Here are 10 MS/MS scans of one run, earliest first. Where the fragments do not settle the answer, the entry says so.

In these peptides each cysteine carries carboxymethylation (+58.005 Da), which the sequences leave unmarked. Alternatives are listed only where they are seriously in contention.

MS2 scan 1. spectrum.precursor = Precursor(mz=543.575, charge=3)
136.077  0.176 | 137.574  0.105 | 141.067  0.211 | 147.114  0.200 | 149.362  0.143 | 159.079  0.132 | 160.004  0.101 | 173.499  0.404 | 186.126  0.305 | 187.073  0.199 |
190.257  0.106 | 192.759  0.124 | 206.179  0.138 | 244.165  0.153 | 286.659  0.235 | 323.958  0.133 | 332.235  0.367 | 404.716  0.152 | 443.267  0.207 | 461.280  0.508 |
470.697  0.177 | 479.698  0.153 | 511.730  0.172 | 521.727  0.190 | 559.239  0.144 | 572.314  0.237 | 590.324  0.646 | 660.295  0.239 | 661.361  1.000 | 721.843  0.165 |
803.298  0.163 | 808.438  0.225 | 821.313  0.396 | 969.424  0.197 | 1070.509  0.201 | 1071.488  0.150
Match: ADDKETCFAEEGKK
Estimated probability: 99%
Calculated mass: 1627.7036 Da
Matched intensity: 67%
Protein's organism: Homo sapiens
Neutral mass: 1627.703 Da
Order taken from the database: A1-D2, D3-E5, G12-K13
Matched peaks:
y1	147.114
a2	159.079
internal GK	186.126
b2	187.073
y5-H2O++	286.659
y3	332.235
y7++	404.716
y4-H2O	443.267
y4	461.280
b5	559.239
y5-H2O	572.314
y5	590.324
b6	660.295
y6	661.361
y12++	721.843
b7-H2O	803.298
y7	808.438
b7	821.313
y9	1070.509

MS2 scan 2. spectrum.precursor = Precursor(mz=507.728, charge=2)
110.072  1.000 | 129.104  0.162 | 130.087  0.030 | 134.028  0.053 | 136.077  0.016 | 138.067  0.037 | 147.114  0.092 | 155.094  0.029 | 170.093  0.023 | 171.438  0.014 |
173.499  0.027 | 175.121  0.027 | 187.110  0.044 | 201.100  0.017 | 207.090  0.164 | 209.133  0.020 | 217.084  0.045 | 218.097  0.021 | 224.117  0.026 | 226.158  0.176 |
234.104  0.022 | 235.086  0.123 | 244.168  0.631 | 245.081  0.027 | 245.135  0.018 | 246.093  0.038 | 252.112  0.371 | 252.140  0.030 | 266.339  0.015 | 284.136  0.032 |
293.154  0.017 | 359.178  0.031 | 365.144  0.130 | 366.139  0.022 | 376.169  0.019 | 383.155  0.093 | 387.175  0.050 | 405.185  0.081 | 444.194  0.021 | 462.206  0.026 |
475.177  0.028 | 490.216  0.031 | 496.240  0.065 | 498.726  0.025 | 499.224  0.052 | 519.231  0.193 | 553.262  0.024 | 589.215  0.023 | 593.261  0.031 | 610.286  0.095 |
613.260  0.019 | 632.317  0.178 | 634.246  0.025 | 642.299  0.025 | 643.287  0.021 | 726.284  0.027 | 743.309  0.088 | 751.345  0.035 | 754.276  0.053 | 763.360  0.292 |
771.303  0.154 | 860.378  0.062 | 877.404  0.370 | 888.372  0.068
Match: HNMLGGCPK
Estimated probability: 99%
Calculated mass: 1013.4423 Da
Matched intensity: 83%
Protein's organism: Schistosoma japonicum
Neutral mass: 1013.441 Da
Order taken from the database: none
Matched peaks:
Imm-H	110.072
y1-H2O	129.104
y1-NH3	130.087
y1	147.114
internal NM-CO	218.097
a2	224.117
y2-H2O	226.158
b2-H2O	234.104
b2-NH3	235.086
y2	244.168
internal ML	245.135
internal NM	246.093
b2	252.112
internal NML	359.178
b3-H2O	365.144
b3	383.155
y3-H2O	387.175
y3	405.185
y4	462.206
b4	496.240
parent-H2O++	498.726
parent-NH3++	499.224
y5	519.231
b5	553.262
b6-NH3	593.261
b6	610.286
y6	632.317
a7	743.309
b7-NH3	754.276
y7	763.360
b7	771.303
y8-NH3	860.378
y8	877.404

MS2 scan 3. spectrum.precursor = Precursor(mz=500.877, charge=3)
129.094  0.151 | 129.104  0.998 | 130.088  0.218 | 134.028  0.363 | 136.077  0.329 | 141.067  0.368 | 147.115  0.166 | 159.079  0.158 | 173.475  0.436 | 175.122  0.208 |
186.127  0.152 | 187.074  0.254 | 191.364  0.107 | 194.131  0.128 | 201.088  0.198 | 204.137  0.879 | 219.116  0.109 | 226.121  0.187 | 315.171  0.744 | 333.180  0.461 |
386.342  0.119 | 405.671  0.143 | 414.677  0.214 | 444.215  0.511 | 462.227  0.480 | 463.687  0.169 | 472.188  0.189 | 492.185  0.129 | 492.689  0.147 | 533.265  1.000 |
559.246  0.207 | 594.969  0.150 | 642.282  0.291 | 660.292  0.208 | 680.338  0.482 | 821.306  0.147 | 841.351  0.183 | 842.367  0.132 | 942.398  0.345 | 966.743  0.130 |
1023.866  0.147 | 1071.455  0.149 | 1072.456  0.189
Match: ADDKETCFAEEGK
Estimated probability: 99%
Calculated mass: 1499.6086 Da
Matched intensity: 68%
Protein's organism: Homo sapiens
Neutral mass: 1499.609 Da
Order taken from the database: A1-D2, D3-K4
Matched peaks:
y1-H2O	129.104
y1-NH3	130.088
y1	147.115
a2	159.079
y2-H2O	186.127
b2	187.074
internal AE	201.088
y2	204.137
internal FA	219.116
y3-H2O	315.171
y3	333.180
y4-H2O	444.215
y4	462.227
y5	533.265
b5	559.246
b6-H2O	642.282
b6	660.292
y6	680.338
b7	821.306
y7	841.351
y8	942.398
y9	1071.455
y9 M+1	1072.456

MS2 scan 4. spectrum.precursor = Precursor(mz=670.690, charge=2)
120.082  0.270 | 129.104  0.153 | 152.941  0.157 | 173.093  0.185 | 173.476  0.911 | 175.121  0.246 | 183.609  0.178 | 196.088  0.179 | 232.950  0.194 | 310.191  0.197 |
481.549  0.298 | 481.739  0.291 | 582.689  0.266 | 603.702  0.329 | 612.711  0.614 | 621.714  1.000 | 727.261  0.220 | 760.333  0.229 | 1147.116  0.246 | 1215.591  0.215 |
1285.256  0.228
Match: unknown
Neutral mass: 1339.365 Da

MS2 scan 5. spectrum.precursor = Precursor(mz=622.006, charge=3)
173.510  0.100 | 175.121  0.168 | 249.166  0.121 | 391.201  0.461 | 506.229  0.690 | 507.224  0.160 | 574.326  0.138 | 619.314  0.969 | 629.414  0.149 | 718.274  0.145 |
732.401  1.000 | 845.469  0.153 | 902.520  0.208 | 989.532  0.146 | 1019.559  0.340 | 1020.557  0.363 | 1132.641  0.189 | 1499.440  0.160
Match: KLTSGSLSTSGILLDSER
Estimated probability: 90%
Calculated mass: 1862.9949 Da
Matched intensity: 85%
Protein's organism: Rattus norvegicus
Neutral mass: 1862.996 Da
Order taken from the database: K1-S6, L7-T9, S16-E17
Matched peaks:
y1	175.121
y3	391.201
y4	506.229
b6	574.326
y5	619.314
y6	732.401
y7	845.469
y8	902.520
y9	989.532
b11	1019.559
b11 M+1	1020.557
b12	1132.641

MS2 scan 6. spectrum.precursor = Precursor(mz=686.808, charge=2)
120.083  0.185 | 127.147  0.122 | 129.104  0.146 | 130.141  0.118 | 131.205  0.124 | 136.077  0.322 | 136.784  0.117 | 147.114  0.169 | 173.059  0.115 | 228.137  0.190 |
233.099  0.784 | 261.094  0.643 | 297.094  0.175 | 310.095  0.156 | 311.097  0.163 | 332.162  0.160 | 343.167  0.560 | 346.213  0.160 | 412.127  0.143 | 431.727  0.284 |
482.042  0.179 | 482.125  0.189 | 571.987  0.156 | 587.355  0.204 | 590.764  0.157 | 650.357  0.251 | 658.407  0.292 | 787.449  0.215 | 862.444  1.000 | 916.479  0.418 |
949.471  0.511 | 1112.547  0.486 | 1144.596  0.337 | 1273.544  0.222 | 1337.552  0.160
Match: VCYSPDFENLK
Estimated probability: 99%
Calculated mass: 1371.6017 Da
Matched intensity: 54%
Neutral mass: 1371.601 Da
Order taken from the database: P5-D6, F7-L10
Matched peaks:
Imm-F	120.083
y1-H2O	129.104
Imm-Y	136.077
y1	147.114
internal NL	228.137
a2	233.099
b2	261.094
y7++	431.727
y5	650.357
y7	862.444
y8	949.471
y9	1112.547
y10	1273.544

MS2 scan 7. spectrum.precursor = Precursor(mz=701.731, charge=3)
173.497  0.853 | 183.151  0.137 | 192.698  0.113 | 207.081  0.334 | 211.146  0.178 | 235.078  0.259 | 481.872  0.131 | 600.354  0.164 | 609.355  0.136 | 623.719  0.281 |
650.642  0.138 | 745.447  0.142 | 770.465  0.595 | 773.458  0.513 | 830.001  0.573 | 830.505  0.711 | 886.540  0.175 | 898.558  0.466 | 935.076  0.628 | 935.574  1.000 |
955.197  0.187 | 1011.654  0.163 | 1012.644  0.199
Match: M[Oxidation]SPILGYWKIKGLVQPTR
Estimated probability: 90%
Calculated mass: 2102.1711 Da
Matched intensity: 74%
Protein's organism: Schistosoma japonicum
Neutral mass: 2102.171 Da
Order taken from the database: M1-S2, G6-I10, G12-L13, V14-R18
Matched peaks:
internal PI-CO	183.151
a2	207.081
internal PI	211.146
b2	235.078
y5	600.354
y16+++	623.719
y7	770.465
y13++	773.458
y14++	830.001
y14++ M+1	830.505
y15++	886.540
y8	898.558
y16++	935.076
y16++ M+1	935.574

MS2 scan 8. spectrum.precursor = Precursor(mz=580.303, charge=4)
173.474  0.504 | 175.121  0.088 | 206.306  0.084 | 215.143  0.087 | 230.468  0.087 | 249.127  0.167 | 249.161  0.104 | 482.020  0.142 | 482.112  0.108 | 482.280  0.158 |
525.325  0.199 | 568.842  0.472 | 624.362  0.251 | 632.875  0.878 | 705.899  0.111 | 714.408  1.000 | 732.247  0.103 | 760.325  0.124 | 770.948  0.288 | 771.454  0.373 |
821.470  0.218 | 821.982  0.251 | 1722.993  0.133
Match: FEDGDLTLYQSNAILRHLGR
Estimated probability: 90%
Calculated mass: 2317.1815 Da
Matched intensity: 74%
Neutral mass: 2317.183 Da
Order taken from the database: F1-L6, N12-R16, H17-G19
Matched peaks:
y1	175.121
internal LT	215.143
a2	249.127
y4	482.280
y9++	525.325
y10++	568.842
y11-NH3++	624.362
y11++	632.875
y12-NH3++	705.899
y12++	714.408
b7-H2O	760.325
y13++	770.948
y13++ M+1	771.454
y14++	821.470

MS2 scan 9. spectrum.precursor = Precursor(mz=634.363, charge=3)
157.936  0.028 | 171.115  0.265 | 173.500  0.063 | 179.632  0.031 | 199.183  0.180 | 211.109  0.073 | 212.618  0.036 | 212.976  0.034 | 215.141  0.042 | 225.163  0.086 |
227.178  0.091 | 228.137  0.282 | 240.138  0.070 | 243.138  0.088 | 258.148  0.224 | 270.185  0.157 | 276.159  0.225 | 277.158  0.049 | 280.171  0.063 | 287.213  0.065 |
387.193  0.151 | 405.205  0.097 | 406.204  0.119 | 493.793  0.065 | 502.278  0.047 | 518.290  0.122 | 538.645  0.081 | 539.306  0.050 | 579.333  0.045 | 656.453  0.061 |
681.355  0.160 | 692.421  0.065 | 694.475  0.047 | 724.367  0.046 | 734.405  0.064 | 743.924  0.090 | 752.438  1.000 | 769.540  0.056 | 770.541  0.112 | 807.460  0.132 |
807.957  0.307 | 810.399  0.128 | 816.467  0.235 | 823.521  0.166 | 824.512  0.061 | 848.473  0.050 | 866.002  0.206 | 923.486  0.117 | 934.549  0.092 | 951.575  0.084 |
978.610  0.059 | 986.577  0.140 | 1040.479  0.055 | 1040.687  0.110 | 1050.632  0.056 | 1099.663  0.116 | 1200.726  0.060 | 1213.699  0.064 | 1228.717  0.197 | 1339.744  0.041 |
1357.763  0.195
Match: GLVQPTRLLLEYLEEK
Estimated probability: 99%
Calculated mass: 1900.0670 Da
Matched intensity: 50%
Protein's organism: Schistosoma japonicum
Neutral mass: 1900.067 Da
Order taken from the database: G1-L2, Q4-L9, E15-K16
Matched peaks:
b2	171.115
internal LL-CO	199.183
internal LE-CO	215.141
internal LL	227.178
internal VQ	228.137
internal LE	243.138
y2-H2O	258.148
b3	270.185
y2	276.159
internal YL	277.158
y3-H2O	387.193
y3	405.205
internal LEY	406.204
y4	518.290
y5	681.355
b12++	692.421
internal PTRLLL	694.475
y12-NH3++	743.924
y13-H2O++	807.460
y13-NH3++	807.957
y6	810.399
y13++	816.467
y14++	866.002
y7	923.486
b9	978.610

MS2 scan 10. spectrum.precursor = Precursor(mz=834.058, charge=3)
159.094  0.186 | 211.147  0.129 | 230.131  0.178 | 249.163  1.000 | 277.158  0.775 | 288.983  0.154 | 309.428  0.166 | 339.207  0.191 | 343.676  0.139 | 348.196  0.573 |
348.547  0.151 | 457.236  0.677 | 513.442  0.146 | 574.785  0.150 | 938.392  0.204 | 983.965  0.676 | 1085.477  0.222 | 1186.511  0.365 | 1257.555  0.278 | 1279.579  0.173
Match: not identified
Neutral mass: 2499.152 Da

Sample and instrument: The sample was sourced from Rattus norvegicus. E18 rat brain lysate (Triton X-100) incubated with GST-fusion protein on beads, eluted in Laemmli buffer, stacking-gel band, DTT/iodoacetic acid, trypsin; C18 nanoLC 2 h gradient, Orbitrap Fusion, HCD data-dependent top speed. The digesting enzyme was trypsin. Data were collected on Orbitrap Fusion.